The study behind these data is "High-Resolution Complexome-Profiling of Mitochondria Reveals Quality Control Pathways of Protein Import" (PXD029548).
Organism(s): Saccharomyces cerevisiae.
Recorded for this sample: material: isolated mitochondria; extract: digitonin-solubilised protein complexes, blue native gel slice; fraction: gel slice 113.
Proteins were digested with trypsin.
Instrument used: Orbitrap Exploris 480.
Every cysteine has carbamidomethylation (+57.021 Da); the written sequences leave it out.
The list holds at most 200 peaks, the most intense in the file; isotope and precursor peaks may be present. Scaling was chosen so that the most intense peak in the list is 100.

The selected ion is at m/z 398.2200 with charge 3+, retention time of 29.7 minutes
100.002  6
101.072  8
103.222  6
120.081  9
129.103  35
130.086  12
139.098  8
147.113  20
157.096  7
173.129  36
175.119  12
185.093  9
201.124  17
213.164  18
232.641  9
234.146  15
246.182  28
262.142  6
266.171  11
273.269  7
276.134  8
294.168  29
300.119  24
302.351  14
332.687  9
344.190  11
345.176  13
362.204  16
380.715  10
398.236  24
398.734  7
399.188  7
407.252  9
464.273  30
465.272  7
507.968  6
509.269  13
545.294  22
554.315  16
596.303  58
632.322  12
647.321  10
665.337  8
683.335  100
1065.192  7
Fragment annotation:
  147.113 y1
  246.182 y2
  545.294 y5
  632.322 y6
  294.168 b2
  407.252 b3
  464.273 b4
  232.641 b4^2+
  129.103 y1-18
  130.086 y1-17
  266.171 a2
  300.119 internal PSD
  399.188 internal PSDV
  465.272 b4 iso1
Candidate: RHLGPSPSDVK 0.99
Error: +1.8 ppm
From protein: Glycine dehydrogenase (decarboxylating), mitochondrial (GCV2, P49095)
Location: 70-80
Taxon: Saccharomyces cerevisiae
Measured neutral mass: 1191.638 Da
Order taken from the database: R1-H2, P7-D9